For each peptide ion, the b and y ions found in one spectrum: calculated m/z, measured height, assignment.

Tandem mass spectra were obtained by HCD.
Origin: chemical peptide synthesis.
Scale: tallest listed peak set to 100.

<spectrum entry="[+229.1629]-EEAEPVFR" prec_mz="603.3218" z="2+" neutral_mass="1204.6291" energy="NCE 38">
<mz_array>688.3351 518.3085 175.1190 559.2925 884.4563 488.2554 359.2128 718.3882 847.4308 785.3879 1031.5247 322.1874 647.3511</mz_array>
<intensity_array>100 68 60 28 26 24 20 17 14 13 8 7 4</intensity_array>
<ion>"b4" "y4" "y1" "b3" "b6" "b2" "b1" "y6" "y7" "b5" "b7" "y2" "y5"</ion>
</spectrum>

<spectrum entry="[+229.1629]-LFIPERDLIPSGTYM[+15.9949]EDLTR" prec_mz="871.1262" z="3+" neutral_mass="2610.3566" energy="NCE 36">
<mz_array>389.2507 603.4067 550.8187 663.9028 175.1190 343.2543 490.3227 607.3608 1326.7983 1285.5729 504.2776 834.9797 916.5114 829.5021 1112.0638 493.3052 1213.7142 643.2901 633.3203 755.9452 1100.6301 1135.0621 784.4559 1004.9858 276.1666 712.4291 1219.1298 891.9382 780.3557 990.0291 1054.5504 1061.5278 1101.4882 1511.7410 1398.6570</mz_array>
<intensity_array>100 85 78 74 54 52 49 44 29 28 24 21 21 19 15 14 10 9 8 8 8 8 7 7 6 6 6 5 3 3 3 3 3 3 2</intensity_array>
<ion>"y3" "b3" "b7(2+)" "b9(2+)" "y1" "b1" "b2" "b8(2+)" "b9" "y11" "y4" "b13(2+)" "b14(2+)" "b5" "b17(2+)" "b6(2+)" "b8" "y11(2+)" "y5" "b11(2+)" "b7" "y19(2+)" "b12(2+)" "y17(2+)" "y2" "b10(2+)" "b19(2+)" "y15(2+)" "y6" "b15(2+)" "b16(2+)" "y18(2+)" "y9" "y13" "y12"</ion>
</spectrum>

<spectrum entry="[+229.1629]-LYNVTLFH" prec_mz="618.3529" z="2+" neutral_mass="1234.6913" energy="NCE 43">
<mz_array>156.0768 620.3605 719.4290 820.4766 506.3176 343.2543 303.1452 933.5607</mz_array>
<intensity_array>100 73 37 35 23 22 13 4</intensity_array>
<ion>"y1" "b3" "b4" "b5" "b2" "b1" "y2" "b6"</ion>
</spectrum>

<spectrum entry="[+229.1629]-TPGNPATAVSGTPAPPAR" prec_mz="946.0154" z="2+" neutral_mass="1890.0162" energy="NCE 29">
<mz_array>1560.8129 331.2179 1292.6957 599.3350 780.9101 440.2616 853.4526 1124.6058 608.3515 1023.5582 952.5211 1451.7692 1283.6793 175.1190 766.4206 767.4249 1038.5781 1125.6101 1195.6429 868.4726 939.5097 1463.7601 1406.7386 485.2921 709.3992 343.2088 646.8515 696.3878 1182.6316 511.2987 598.3251</mz_array>
<intensity_array>100 86 56 35 20 18 18 17 14 14 13 11 9 8 8 8 8 7 7 6 6 6 5 4 3 2 2 2 2 1 1</intensity_array>
<ion>"y17" "b1" "y14" "b4" "y17(2+)" "y4" "y9" "y12" "y6" "y11" "y10" "b14" "b12" "y1" "y8" "b6" "b9" "b10" "y13" "b7" "b8" "y16" "y15" "b3" "y7" "y3" "y14(2+)" "b5" "b11" "y5" "y13(2+)"</ion>
</spectrum>

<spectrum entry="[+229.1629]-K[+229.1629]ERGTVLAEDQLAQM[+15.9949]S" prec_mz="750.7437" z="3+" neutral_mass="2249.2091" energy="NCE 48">
<mz_array>779.4537 621.9003 253.0853 657.4189 721.9402 565.3583 515.8241 843.4830 436.7896 587.4281 716.4707 358.7390 1557.9000 106.0499 381.1439 1129.7094 294.2177 1242.7935 1442.8732</mz_array>
<intensity_array>100 43 38 33 32 31 15 12 11 11 8 5 5 4 4 4 3 3 2</intensity_array>
<ion>"b10(2+)" "b7(2+)" "y2" "b8(2+)" "b9(2+)" "b6(2+)" "b5(2+)" "b11(2+)" "b3(2+)" "b1" "b2" "b2(2+)" "b10" "y1" "y3" "b6" "b1(2+)" "b7" "b9"</ion>
</spectrum>

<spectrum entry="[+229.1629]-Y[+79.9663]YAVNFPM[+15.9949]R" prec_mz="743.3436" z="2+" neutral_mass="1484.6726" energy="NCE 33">
<mz_array>920.4117 175.1190 1067.4801 806.3687 707.3003 473.1999 419.2071 636.2632 680.3185 566.2755 779.3868 850.4240 1013.4873 322.1544</mz_array>
<intensity_array>100 94 82 78 76 66 45 30 26 25 15 8 7 3</intensity_array>
<ion>"b5" "y1" "b6" "b4" "b3" "b1" "y3" "b2" "y5" "y4" "y6" "y7" "y8" "y2"</ion>
</spectrum>

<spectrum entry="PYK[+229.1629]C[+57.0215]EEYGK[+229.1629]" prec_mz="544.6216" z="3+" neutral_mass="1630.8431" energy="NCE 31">
<mz_array>596.3605 433.2972 686.3708 725.4031 518.7522 454.2309 767.9024 309.6943 618.3813 376.2757 854.4457 389.7096 261.1234 600.2839 1014.4764 298.6839 778.4119 907.4545 1036.4971</mz_array>
<intensity_array>100 94 64 53 51 45 37 28 27 24 21 20 16 11 10 5 5 3 3</intensity_array>
<ion>"y3" "y2" "y7(2+)" "y4" "b6(2+)" "b5(2+)" "y8(2+)" "b3(2+)" "b3" "y1" "y5" "b4(2+)" "b2" "b7(2+)" "y6" "y3(2+)" "b4" "b5" "b6"</ion>
</spectrum>

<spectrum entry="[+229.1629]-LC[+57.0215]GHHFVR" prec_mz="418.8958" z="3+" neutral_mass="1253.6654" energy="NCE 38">
<mz_array>421.2558 175.1190 558.3147 560.3064 503.2849 279.6610 343.2543 697.3653 274.1874 912.4257 417.7157 752.3951 348.1904 456.7165 695.3736 349.1863 491.2499</mz_array>
<intensity_array>100 66 63 59 53 47 32 29 22 7 6 6 5 4 4 3 2</intensity_array>
<ion>"y3" "y1" "y4" "b3" "b2" "y4(2+)" "b1" "b4" "y2" "y7" "b5(2+)" "y6" "y5(2+)" "y7(2+)" "y5" "b4(2+)" "b6(2+)"</ion>
</spectrum>

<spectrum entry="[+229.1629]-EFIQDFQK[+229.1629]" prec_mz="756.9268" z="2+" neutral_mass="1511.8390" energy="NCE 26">
<mz_array>651.4027 862.4508 359.2128 894.4882 619.3653 376.2757 506.2812 1154.6407 747.4238 766.4297 1007.5723 504.3343 1137.5778 1009.5192</mz_array>
<intensity_array>100 87 34 30 28 22 22 22 21 20 14 12 12 8</intensity_array>
<ion>"y3" "b5" "b1" "y5" "b3" "y1" "b2" "y7" "b4" "y4" "y6" "y2" "b7" "b6"</ion>
</spectrum>